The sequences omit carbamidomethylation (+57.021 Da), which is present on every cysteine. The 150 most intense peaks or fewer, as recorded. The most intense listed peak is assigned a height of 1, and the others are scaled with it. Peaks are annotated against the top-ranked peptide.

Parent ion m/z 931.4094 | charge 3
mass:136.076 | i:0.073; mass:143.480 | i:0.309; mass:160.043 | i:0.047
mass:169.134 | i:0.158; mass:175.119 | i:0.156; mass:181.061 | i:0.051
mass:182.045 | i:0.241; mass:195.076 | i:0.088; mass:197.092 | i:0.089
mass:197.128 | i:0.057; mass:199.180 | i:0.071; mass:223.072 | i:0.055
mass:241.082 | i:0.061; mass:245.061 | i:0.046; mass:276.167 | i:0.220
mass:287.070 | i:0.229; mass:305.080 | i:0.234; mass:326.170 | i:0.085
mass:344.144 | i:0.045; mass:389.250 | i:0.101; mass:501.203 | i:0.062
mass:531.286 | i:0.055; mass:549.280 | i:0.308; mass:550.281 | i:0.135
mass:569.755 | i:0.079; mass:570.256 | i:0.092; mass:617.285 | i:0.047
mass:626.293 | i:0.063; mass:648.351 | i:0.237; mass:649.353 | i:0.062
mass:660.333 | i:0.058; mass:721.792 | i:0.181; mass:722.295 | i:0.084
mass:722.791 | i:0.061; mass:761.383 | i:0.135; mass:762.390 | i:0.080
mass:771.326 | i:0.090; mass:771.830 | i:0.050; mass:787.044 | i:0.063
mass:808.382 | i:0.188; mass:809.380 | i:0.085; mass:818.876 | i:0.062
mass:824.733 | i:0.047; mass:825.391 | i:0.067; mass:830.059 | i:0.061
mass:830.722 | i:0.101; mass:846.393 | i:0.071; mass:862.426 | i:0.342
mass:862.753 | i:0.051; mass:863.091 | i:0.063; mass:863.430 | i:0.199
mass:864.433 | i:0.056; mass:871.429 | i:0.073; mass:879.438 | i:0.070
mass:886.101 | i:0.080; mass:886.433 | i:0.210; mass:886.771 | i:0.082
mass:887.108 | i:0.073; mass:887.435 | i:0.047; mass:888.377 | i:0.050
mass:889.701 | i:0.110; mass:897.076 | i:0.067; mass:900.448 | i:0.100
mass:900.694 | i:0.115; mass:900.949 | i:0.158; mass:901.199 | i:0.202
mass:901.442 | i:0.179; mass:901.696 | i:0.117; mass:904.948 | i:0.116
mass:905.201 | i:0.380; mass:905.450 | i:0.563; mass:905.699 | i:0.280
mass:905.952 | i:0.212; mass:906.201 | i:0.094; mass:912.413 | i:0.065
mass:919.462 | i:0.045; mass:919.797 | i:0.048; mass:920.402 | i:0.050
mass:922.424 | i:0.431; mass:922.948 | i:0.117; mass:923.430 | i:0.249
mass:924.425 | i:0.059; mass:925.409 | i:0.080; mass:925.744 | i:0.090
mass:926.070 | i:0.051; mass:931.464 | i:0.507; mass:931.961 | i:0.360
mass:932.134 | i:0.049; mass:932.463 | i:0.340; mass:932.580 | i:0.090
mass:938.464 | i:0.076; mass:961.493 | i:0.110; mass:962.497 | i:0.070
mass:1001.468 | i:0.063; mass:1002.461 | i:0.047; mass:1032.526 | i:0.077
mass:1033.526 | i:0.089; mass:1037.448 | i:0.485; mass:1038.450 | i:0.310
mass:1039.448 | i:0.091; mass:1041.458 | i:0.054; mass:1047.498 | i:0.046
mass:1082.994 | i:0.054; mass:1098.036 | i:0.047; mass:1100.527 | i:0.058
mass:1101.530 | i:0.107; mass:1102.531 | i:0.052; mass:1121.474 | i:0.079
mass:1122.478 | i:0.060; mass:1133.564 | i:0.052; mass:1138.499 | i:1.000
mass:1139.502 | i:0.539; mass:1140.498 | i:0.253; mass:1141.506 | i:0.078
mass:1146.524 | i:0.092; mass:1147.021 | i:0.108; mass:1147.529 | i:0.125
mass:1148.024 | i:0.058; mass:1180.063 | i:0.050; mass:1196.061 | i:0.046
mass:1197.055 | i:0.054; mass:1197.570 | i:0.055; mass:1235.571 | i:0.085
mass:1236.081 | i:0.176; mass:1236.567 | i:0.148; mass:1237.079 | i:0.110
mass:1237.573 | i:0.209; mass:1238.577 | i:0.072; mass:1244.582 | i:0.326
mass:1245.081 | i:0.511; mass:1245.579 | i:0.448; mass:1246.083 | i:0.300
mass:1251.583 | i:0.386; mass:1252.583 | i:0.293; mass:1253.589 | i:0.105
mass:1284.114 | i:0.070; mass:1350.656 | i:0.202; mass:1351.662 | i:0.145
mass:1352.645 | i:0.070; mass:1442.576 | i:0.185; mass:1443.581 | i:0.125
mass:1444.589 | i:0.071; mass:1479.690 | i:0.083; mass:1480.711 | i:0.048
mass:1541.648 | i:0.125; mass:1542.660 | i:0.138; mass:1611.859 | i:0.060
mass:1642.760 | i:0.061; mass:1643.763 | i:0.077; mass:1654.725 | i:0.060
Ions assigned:
y1+ +R	175.119
y2+ +T	276.167
y3+ +I	389.250
y4+ +C	549.280
y5+ +V	648.351
y6+ +C	808.382
y7+ +N	922.424
y8+ +D	1037.448
y9+ +T	1138.499
y9++	569.755
y10+ +L	1251.583
y10++	626.293
y11+ +V	1350.656
y12+ +E	1479.690
y13+ +Y	1642.760
y18++	1146.524
y19++ +V	1196.061
y20++ +P	1244.582
y20+++	830.059
b2+ +[Acetyl]-DM[Oxidation]	305.080
b4+ +PV	501.203
b11+	1442.576
b11++	721.792
b12+ +V	1541.648
b12++	771.326
b13+ +L	1654.725
y9-NH3+	1121.474
y10-H2O++	617.285
y20-H2O++	1235.571
y20-NH3++	1236.081
b2-CH4SO+	241.082
b2-H2O+	287.070
b13-H2O++	818.876
p-H2O+++	925.409
int PV-CO	169.134
int PV	197.128
int PVE	326.170
int YDKY	570.256
immonium Y	136.076
y4+ iso1	550.281
y5+ iso1	649.353
b11++ iso1	722.295
b11++ iso2	722.791
b12++ iso1	771.830
y6+ iso1	809.380
y7+ iso1	923.430
p-H2O+++ iso1	925.744
p-H2O+++ iso2	926.070
y8+ iso1	1038.450
y8+ iso2	1039.448
y9-NH3+ iso1	1122.478
y9+ iso1	1139.502
y9+ iso2	1140.498
y9+ iso3	1141.506
y18++ iso1	1147.021
y18++ iso2	1147.529
y18++ iso3	1148.024
y20++ iso1	1245.081
y20++ iso2	1245.579
y20++ iso3	1246.083
y10+ iso1	1252.583
y10+ iso2	1253.589
y11+ iso1	1351.662
b11+ iso1	1443.581
b11+ iso2	1444.589
b12+ iso1	1542.660
y13+ iso1	1643.763
Call: [Acetyl]-DM[Oxidation]PVENYDKYEVLTDNCVCITR, probability 0.60
Precursor neutral mass: 2791.206 Da

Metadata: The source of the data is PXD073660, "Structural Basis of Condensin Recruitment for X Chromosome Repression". The sample was taken from Caenorhabditis elegans. Sample conditions: treatment: BS3 cross-linking; dose: 0.5 mM BS3; extract: in-gel trypsin digest of cross-linked bands. enzyme=trypsin. These spectra were measured on Orbitrap Ascend.